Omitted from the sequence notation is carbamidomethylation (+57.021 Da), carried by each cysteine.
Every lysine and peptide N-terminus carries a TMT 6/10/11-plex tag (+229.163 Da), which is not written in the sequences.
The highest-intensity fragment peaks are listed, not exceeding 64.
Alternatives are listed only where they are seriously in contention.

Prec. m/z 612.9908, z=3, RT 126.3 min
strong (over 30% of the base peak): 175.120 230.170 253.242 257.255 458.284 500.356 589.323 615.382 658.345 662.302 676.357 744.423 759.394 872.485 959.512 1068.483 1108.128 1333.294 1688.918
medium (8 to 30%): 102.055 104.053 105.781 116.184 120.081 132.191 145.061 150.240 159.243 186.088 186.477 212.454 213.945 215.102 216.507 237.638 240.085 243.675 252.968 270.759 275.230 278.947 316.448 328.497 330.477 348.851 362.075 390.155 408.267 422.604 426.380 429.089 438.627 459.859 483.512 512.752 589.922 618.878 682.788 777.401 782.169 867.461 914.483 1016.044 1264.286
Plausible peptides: {"VEMSTTSGAEDVIIR": 0.99}
Modifications: only the fixed ones | Formula: C74[13C]4H134N19[15N]O28S | Monoisotopic mass: 1835.9502 Da | Error: +0.2 ppm | Matched intensity: 45% | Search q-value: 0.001 | Protein match: Integrin beta (MGAL_10B081460, A0A8B6DS00)
Explained peaks: {"y1": 175.12, "y4": 500.36, "y5": 615.38, "y6": 744.42, "y8": 872.49, "y9": 959.51, "b2": 458.28, "b3": 589.32, "b4": 676.36, "b5": 777.40, "b4-H2O": 658.35, "b5-H2O": 759.39, "internal SG": 145.06, "internal DV": 215.10, "imm E": 102.06, "imm M": 104.05, "tag ion": 230.17}

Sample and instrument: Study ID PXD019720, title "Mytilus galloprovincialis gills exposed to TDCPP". Source organism: Mytilus galloprovincialis. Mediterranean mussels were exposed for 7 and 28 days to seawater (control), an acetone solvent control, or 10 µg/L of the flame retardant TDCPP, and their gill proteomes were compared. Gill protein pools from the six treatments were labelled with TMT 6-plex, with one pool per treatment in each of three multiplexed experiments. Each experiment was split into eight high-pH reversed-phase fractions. The proteins had been digested by trypsin. Recorded on LTQ Orbitrap Elite.